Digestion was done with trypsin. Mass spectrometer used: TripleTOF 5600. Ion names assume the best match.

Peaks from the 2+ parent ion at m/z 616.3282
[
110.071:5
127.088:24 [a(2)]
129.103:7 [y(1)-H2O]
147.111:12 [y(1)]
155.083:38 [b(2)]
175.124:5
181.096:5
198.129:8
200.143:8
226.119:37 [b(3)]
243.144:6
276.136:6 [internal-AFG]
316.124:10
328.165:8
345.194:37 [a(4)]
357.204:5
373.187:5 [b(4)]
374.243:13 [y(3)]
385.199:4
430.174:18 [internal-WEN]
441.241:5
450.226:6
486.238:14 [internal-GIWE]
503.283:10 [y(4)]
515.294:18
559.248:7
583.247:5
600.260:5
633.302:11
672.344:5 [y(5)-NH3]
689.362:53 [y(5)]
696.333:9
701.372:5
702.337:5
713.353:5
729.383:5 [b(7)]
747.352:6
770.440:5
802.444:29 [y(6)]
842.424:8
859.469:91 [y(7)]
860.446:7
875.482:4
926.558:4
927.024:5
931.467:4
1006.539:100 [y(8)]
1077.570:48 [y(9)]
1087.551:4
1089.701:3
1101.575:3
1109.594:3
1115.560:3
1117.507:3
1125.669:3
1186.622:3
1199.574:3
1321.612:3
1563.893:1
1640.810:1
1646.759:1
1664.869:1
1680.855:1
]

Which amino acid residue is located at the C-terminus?
K = lysine.

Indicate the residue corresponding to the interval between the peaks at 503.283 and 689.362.
The distance between the peaks is 186.079, which fits the residue mass of tryptophan (W), 186.079.

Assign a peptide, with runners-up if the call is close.
GPAFGIWENIK, confident, 99%

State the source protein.
Uncharacterized protein LOC109097049 (LOC109097049, A0A9Q9ZJ78), residues 201 to 211 (not unique: other genes encoding it, 3).

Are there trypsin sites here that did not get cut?
Count: 0.

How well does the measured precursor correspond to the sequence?
The theoretical value, m/z 616.3271, yields a relative error of +1.7 ppm.

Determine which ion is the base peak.
The ion y(8) gives the peak at m/z 1006.539; it corresponds to the last 8 residues (FGIWENIK), charge 1+.